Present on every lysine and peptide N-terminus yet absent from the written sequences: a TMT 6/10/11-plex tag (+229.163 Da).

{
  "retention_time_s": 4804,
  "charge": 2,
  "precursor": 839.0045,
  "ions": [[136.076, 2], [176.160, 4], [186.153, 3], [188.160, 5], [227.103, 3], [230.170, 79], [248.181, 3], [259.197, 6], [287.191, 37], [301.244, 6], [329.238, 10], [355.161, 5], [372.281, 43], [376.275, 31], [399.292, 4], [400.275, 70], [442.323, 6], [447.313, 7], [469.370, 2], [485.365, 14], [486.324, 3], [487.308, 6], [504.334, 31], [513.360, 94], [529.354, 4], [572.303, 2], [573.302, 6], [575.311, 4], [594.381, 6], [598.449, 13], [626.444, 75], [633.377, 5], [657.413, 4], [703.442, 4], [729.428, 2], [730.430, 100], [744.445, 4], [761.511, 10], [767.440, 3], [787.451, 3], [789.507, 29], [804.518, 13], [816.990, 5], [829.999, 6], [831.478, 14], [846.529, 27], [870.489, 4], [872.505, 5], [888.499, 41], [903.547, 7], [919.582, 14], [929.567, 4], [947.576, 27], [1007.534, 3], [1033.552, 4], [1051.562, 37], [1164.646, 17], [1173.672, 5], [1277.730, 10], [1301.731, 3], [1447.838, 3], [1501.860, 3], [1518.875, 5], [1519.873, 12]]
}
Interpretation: GILLYGTPEQK
How sure: 0.99
PTMs: only the fixed ones
Formula: C72[13C]8H131N15[15N]2O21
Share of listed intensity explained: 86%
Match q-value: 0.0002
Observed mass: 1675.994 Da
Assignments:
376.275 → y1
504.334 → y2
633.377 → y3
730.430 → y4
831.478 → y5
888.499 → y6
1051.562 → y7
1164.646 → y8
1277.730 → y9
287.191 → b1
400.275 → b2
513.360 → b3
626.444 → b4
789.507 → b5
846.529 → b6
947.576 → b7
1173.672 → b9
1301.731 → b10
486.324 → y2-H2O
487.308 → y2-NH3
870.489 → y6-H2O
1033.552 → y7-H2O
929.567 → b7-H2O
259.197 → a1
372.281 → a2
485.365 → a3
598.449 → a4
761.511 → a5
919.582 → a7
829.999 → precursor-H2O^2+
227.103 → int(PE)
355.161 → int(PEQ)
136.076 → immonium Y
230.170 → tag ion

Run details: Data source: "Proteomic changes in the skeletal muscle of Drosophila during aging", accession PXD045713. Sample: Drosophila melanogaster. The proteins had been digested by trypsin. Mass spectrometer Orbitrap Fusion, fragmentation HCD.